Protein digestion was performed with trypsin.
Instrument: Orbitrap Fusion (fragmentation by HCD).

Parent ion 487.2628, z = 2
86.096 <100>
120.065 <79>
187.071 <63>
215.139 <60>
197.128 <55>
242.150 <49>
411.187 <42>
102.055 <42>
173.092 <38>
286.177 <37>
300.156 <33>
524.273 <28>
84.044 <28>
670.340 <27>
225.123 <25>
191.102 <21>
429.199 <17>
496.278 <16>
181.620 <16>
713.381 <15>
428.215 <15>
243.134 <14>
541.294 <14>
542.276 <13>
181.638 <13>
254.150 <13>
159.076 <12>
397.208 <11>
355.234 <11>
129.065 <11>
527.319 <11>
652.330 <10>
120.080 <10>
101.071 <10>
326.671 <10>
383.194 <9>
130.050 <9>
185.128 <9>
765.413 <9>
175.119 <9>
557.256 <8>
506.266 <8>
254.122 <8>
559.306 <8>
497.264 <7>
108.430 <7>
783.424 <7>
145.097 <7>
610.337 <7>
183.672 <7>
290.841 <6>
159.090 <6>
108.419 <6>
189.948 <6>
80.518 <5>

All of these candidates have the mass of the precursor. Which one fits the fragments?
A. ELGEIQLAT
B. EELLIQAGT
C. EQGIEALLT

ELGEIQLAT, listed as A.

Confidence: confident, 99%
Annotated peaks: 84.04 [imm(E-18)], 86.10 [imm(L/I)], 101.07 [imm(Q)], 102.06 [a1], 120.07 [y1], 159.08 [internal GE-28], 173.09 [y2-18], 185.13 [internal LA], 187.07 [internal GE], 191.10 [y2], 215.14 [a2], 225.12 [b2-18], 242.15 [internal IQ], 243.13 [b2], 286.18 [y3-18], 300.16 [b3], 355.23 [internal IQL], 411.19 [b4-18], 428.22 [internal GEIQ], 429.20 [b4], 524.27 [b5-18], 527.32 [y5-18], 542.28 [b5], 652.33 [b6-18], 670.34 [b6], 713.38 [y7-18], 765.41 [b7-18], 783.42 [b7]